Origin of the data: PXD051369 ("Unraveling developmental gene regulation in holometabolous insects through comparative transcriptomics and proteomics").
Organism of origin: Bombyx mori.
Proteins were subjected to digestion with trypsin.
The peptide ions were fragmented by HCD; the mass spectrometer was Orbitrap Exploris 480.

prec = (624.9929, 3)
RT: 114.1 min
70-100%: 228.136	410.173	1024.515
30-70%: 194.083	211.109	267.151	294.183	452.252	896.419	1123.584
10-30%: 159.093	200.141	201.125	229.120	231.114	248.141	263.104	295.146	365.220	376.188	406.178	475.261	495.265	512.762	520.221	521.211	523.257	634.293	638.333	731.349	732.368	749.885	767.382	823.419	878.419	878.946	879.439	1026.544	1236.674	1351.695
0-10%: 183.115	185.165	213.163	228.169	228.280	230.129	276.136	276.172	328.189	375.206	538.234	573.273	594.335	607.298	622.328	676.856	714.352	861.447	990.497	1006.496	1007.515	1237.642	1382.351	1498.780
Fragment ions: 294.183 y2 | 365.220 y3 | 183.115 y3++ | 452.252 y4 | 638.333 y5 | 767.382 y6 | 896.419 y7 | 1024.515 y8 | 512.762 y8++ | 1123.584 y9 | 1236.674 y10 | 1351.695 y11 | 1498.780 y12 | 749.885 y12++ | 823.419 y13++ | 228.136 b2 | 375.206 b3 | 276.172 y2-H2O | 1006.496 y8-H2O | 878.946 y14-NH3++ | 211.109 b2-NH3 | 732.368 b6-H2O | 200.141 a2 | 185.165 int(LV-CO) | 201.125 int(DL-CO) | 213.163 int(LV) | 229.120 int(DL) | 248.141 int(QF-CO) | 263.104 int(FD) | 267.151 int(FF-CO) | 276.136 int(QF) | 295.146 int(FF) | 328.189 int(DLV) | 376.188 int(FDL) | 410.173 int(FFD) | 475.261 int(FDLV) | 523.257 int(FFDL) | 538.234 int(QFFD) | 573.273 int(KEEW) | 159.093 imm(W)
Candidate peptides:
1. VQFFDLVKEEWSAFK (prob. 0.99)
Mods: none
Formula: C91H129N19O24
Calculated mass: 1871.9458 Da
Precursor mass error: +5.9 ppm
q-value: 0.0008
Peptide ends: one end was not made by the enzyme